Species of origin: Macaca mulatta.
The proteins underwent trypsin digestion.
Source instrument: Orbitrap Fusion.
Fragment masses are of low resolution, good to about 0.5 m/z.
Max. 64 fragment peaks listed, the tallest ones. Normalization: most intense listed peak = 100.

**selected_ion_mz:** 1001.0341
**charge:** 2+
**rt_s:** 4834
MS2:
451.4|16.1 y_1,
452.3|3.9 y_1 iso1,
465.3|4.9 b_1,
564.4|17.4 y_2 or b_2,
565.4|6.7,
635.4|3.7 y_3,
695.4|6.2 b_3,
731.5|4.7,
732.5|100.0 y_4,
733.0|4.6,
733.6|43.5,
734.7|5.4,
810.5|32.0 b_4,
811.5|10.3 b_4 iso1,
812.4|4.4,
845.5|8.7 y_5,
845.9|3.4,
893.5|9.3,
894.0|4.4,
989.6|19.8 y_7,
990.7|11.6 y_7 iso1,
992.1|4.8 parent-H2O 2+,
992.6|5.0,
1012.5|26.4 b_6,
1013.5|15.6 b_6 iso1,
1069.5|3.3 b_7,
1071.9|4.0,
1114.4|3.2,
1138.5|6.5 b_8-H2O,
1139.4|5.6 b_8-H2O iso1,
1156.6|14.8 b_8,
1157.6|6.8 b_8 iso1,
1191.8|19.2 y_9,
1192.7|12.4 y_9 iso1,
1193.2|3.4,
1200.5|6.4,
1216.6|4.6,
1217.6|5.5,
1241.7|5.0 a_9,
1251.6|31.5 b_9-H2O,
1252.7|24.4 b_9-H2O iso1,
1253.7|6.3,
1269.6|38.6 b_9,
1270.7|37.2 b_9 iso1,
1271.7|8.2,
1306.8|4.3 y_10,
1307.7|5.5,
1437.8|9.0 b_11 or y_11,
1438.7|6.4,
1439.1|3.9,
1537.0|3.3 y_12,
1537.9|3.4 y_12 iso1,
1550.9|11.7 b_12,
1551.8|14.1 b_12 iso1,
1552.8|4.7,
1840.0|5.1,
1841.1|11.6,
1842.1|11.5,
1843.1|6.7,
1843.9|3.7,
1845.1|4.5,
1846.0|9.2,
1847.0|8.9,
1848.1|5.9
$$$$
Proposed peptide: [TMTpro]-C[Carbamidomethyl]VMDSDGSIPALK[TMTpro]
Conf.: secure, 99%
PTMs: a TMTpro tag on the N-terminus, carbamidomethylation on C1 and a TMTpro tag on K13 | Elemental formula: C73[13C]14H147N17[15N]4O27S2 | Theoretical neutral mass: 2000.0568 Da | Intensity explained: 71% | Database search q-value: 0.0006 | Neutral mass: 2000.054 Da | Order not fixed by the main ion series: V2-M3, S5-D6, A11-L12